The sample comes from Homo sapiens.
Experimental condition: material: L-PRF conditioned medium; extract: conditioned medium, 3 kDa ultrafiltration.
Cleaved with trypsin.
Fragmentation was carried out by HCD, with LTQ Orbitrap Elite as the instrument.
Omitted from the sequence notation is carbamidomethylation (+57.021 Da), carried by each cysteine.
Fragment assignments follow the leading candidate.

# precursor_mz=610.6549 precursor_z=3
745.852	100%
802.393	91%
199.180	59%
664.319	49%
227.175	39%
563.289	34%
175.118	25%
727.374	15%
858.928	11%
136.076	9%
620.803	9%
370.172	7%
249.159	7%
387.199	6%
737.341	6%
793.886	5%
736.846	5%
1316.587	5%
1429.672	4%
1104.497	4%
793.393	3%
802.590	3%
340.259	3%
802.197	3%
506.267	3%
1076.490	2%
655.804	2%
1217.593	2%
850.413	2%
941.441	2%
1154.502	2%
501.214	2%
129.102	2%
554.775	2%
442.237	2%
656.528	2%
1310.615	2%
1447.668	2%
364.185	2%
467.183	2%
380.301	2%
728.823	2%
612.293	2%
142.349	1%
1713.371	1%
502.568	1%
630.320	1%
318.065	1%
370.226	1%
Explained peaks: 175.118 -> y1 +R, 387.199 -> y3 +PD, 630.320 -> y6 +SGV, 727.374 -> y7 +P, 364.185 -> y7(2+), 442.237 -> y8(2+) +R, 506.267 -> y9(2+) +Q, 563.289 -> y10(2+) +N, 620.803 -> y11(2+) +N[Deamidated], 664.319 -> y12(2+) +S, 745.852 -> y13(2+) +Y, 802.393 -> y14(2+) +I, 858.928 -> y15(2+) +L, 227.175 -> b2 +LL, 340.259 -> b3 +I, 370.172 -> y3-NH3, 554.775 -> y10-NH3(2+), 612.293 -> y11-NH3(2+), 1310.615 -> y12-NH3, 655.804 -> y12-NH3(2+), 736.846 -> y13-H2O(2+), 737.341 -> y13-NH3(2+), 793.393 -> y14-H2O(2+), 793.886 -> y14-NH3(2+), 850.413 -> y15-NH3(2+), 199.180 -> a2, 136.076 -> immonium Y
Possible identities:
1. LLIYSN[Deamidated]NQRPSGVPDR	highly likely
Formula: C79H128N24O26 | Calculated monoisotopic mass: 1828.9432 Da | Intensity explained: 90% | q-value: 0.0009 | Order not fixed by the main ion series: S11-V13, P14-D15